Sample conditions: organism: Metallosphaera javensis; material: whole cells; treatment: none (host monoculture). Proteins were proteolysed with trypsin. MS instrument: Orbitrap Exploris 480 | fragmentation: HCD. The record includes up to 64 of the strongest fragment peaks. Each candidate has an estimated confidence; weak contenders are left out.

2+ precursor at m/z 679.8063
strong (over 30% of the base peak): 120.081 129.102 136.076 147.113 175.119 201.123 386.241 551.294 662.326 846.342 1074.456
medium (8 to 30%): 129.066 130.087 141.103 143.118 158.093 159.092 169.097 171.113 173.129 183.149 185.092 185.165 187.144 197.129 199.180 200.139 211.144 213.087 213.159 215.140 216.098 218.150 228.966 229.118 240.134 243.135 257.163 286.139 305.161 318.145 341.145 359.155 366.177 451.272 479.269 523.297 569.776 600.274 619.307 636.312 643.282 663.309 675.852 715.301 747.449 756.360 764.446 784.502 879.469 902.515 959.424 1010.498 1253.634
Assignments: 600.274 y4; 715.301 y5; 846.342 y6; 959.424 y7; 1074.456 y8; 120.081 imm(F); 136.076 imm(Y)
Putative peptide: GGGIDIMDYFRD
Certainty: 0.90
Other candidates: none close
Mods: none
Elemental formula: C59H87N15O20S
Calculated mass: 1357.5973 Da
Mass error: +0.6 ppm
Matched intensity: 19%
Bond coverage: 5 of 11
Precursor neutral mass: 1357.598 Da
Cleavage: one end was not made by the enzyme
Stretches of unproven order: G1-I4, Y9-D12